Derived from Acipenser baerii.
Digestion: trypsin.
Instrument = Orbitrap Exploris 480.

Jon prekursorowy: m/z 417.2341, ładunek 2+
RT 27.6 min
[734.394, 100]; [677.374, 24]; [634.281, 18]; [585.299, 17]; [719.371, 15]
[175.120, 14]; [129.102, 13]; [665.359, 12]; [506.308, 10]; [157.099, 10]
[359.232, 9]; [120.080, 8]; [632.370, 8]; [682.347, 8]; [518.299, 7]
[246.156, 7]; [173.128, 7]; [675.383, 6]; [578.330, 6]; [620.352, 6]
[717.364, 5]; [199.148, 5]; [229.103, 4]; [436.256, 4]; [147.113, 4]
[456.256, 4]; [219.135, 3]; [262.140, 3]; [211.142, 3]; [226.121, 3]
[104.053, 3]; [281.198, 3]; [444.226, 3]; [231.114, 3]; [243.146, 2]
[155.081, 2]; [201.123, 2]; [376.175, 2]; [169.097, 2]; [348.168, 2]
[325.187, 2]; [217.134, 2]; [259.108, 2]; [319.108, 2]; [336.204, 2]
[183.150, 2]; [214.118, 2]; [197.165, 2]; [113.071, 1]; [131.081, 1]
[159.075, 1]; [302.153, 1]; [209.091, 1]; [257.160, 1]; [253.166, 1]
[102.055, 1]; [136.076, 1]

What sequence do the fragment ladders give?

Neutral precursor mass: 832.454 Da, from m/z 417.2341 at charge 2+.

Stepping through the y ions from the C-terminus, beginning from water plus a proton (19.018):
y1 175.120: +156.102 = R
y2 246.156: +71.036 = A
y4 506.308: +260.152 = perhaps F + L/I (order unknown)
y5 620.352: +114.044 = N
y6 677.374: +57.022 = G
y7 734.394: +57.020 = G
The whole peptide (MH+) lies 99.07 above the last y ion, matching V

b series, read from the N-terminus, beginning at a proton (1.007):
b? 157.099: +156.092 = perhaps R, or G + V (order unknown)
b? 214.118: +57.019 = G

The steps fix VGGN(260.152 Da)AR, where a mass stands for residues that they leave open.

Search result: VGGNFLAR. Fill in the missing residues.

Gap 260.152 -> FL (260.152)
Whole peptide: calculated 832.456 Da, measured 832.454.

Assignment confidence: 99%
Explained peaks: 120.080 -> immonium F | 129.102 -> a2 | 157.099 -> b2 | 175.120 -> y1 | 214.118 -> b3 | 246.156 -> y2 | 506.308 -> y4 | 620.352 -> y5 | 677.374 -> y6 | 717.364 -> y7-NH3 | 734.394 -> y7